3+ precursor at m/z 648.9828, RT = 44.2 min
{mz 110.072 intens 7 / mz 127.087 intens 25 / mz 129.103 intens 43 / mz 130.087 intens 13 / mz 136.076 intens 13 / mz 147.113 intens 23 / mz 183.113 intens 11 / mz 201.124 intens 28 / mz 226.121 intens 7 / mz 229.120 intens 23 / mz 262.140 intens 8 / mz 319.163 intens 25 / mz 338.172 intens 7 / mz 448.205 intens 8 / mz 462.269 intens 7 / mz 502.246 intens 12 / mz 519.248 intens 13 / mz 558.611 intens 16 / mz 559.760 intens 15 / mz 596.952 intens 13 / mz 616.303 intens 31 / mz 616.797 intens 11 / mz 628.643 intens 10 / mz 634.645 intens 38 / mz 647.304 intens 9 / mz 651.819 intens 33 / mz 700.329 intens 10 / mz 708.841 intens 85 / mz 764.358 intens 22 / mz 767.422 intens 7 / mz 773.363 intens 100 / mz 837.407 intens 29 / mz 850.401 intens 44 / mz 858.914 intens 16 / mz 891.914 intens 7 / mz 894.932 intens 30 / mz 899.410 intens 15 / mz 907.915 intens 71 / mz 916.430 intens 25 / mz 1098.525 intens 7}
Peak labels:
ion	m/z
y1	147.113
y2	262.140
y3	319.163
y4	448.205
y5	519.248
y6	647.304
y9++	502.246
y10++	559.760
y11++	616.303
y12++	651.819
y13++	708.841
y14++	773.363
y15++	858.914
y16++	916.430
b2	229.120
y1-H2O	129.103
y1-NH3	130.087
y13-NH3++	700.329
y14-H2O++	764.358
y15-NH3++	850.401
y16-NH3++	907.915
a2	201.124
Peptide candidates:
* LDK[+43.0058]ENAIDRAEQAEGDK (90%)
Theoretical neutral mass: 1943.9185 Da | Backbone bonds with an ion: 14 of 16 | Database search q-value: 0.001 | From protein: Tropomyosin beta chain isoform X1 (TPM2, A0ABM5FUY5) | Protein's organism: Pogona vitticeps | Precursor neutral mass: 1943.927 Da | Stretches of unproven order: R9-E11

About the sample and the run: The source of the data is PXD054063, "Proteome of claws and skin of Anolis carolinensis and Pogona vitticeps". Organisms in this study: Anolis carolinensis and Pogona vitticeps. Sample details: material: back skin. Proteolytic enzyme: trypsin. Note that the data were acquired on Orbitrap Exploris 480 with HCD fragmentation.